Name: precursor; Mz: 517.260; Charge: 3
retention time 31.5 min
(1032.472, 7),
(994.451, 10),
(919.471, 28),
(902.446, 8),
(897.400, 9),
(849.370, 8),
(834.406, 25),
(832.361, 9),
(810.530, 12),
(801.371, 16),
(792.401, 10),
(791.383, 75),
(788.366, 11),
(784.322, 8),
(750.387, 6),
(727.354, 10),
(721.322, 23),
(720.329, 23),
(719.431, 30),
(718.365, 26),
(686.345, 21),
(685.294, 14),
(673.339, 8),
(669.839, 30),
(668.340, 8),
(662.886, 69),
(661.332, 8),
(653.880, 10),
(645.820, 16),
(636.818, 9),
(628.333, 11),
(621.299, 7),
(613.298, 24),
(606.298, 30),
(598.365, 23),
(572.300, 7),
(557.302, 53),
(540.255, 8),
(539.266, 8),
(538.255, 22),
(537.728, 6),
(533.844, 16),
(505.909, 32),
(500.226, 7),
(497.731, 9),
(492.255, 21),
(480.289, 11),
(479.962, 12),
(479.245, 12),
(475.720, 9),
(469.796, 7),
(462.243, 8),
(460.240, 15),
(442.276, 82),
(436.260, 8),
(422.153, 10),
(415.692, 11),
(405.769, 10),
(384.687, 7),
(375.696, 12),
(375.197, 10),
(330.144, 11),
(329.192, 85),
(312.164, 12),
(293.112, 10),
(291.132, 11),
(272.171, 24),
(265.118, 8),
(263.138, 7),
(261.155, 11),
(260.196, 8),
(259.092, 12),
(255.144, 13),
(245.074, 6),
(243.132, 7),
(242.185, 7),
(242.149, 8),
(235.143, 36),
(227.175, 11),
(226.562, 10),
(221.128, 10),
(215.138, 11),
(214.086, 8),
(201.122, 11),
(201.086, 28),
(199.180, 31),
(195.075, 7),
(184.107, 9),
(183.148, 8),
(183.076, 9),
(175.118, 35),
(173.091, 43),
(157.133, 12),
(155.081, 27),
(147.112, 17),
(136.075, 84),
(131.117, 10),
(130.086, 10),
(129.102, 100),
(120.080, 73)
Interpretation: NPLRGPNDEDIGPR
Match probability: 0.99
Mods: none
Formula: C64H104N22O23
Calculated monoisotopic mass: 1548.7645 Da
Intensity explained: 26%
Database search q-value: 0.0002
Protein: Purine nucleoside phosphorylase (Ferpe_0787, H9UBL1)
Organism: Fervidobacterium pennivorans
Observed mass: 1548.758 Da
Identified fragments: y3 329.192, y4 442.276, y5 557.302, y1 175.118, y12^2 669.839, y13^2 718.365, y2 272.171, y11^2 613.298, y6 686.345, y7 801.371, y2-NH3 255.144, y3-NH3 312.164, y13^3 479.245, y9-H2O 994.451, y8-H2O 897.400, a2 184.107, y9-H2O^2 497.731, y6-H2O 668.340, y12-NH3^2 661.332, b2-NH3 195.075

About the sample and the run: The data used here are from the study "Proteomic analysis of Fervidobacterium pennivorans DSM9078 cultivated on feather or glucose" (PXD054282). The sample was prepared from Fervidobacterium pennivorans DSM 9078. Experimental condition: strain: DSM 9078; genome: CP003260. The enzyme used for digestion was trypsin. Analysis was carried out on Orbitrap Exploris 480.